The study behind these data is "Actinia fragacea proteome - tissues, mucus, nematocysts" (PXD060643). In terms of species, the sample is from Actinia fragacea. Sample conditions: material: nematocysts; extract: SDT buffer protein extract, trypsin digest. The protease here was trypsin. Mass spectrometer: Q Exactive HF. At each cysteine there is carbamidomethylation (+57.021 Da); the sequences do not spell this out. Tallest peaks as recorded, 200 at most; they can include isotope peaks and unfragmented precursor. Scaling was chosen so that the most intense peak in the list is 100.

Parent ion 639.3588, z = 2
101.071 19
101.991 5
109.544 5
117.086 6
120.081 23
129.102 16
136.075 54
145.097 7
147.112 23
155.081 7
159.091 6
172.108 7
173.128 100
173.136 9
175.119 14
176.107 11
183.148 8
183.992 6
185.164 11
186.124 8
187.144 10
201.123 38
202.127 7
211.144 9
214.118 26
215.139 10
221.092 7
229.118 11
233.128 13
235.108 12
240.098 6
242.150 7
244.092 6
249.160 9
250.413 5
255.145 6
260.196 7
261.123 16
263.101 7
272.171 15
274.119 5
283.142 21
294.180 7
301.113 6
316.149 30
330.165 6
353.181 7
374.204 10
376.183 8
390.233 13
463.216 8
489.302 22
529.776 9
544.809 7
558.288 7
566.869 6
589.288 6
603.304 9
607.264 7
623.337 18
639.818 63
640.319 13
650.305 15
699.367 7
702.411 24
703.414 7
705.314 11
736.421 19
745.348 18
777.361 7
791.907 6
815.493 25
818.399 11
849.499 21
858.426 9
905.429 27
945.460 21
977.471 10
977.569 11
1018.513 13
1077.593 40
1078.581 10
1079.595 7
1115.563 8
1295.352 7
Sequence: SIDFINVVGSVK
Estimated confidence: 99%
Also possible: n/a
Chemical formula: C58H96N14O18 | Matched intensity: 33% | Protein: Sacsin-like (LOC116289348, A0A6P8H6S7) | Residues: 1183-1194 | Order not shown by the fragments: S1-I2, N6-V7, G9-V11
Fragment matches:
Imm-F: 120.081
y1-H2O: 129.102
y1: 147.112
a2: 173.128
b2: 201.123
b2 isotope: 202.127
b3: 316.149
IDF internal: 376.183
y4: 390.233
b4: 463.216
y5: 489.302
b5-H2O: 558.288
y7: 702.411
y7 isotope: 703.414
y8: 815.493
y10: 1077.593